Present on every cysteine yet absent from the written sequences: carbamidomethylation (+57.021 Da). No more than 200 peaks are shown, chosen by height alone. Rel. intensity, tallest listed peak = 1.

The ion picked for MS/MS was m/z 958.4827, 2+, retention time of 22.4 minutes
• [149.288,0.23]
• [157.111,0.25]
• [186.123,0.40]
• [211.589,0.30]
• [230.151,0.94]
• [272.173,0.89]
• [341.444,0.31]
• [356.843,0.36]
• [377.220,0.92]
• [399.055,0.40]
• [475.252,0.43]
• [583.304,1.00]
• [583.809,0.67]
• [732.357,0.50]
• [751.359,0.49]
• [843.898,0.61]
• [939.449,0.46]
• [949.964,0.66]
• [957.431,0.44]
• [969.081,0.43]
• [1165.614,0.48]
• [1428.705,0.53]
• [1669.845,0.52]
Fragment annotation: 272.17 -> y2 +PR, 583.30 -> y10++, 230.15 -> b2 +TK, 377.22 -> b3 +F, 751.36 -> b7, 157.11 -> y1-H2O, 949.96 -> precursor-NH3++, 583.81 -> y10++ iso1
Best match: TKFTGTDSSIEYSARPR
ID confidence: fairly confident
Mods: none
Calculated mass: 1914.9436 Da
Cleavages seen: 4 of 16
Observed mass: 1914.951 Da

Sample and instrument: In terms of species, the sample is from Mus musculus. Sample details: strain: C57BL/6; material: testis extract; genotype: Mael knockout; time: 3 months of age; treatment: anti-ORF1p immunoprecipitation; rnase treatment: none. Proteolysis: trypsin. MS instrument: Q Exactive | fragmentation: HCD.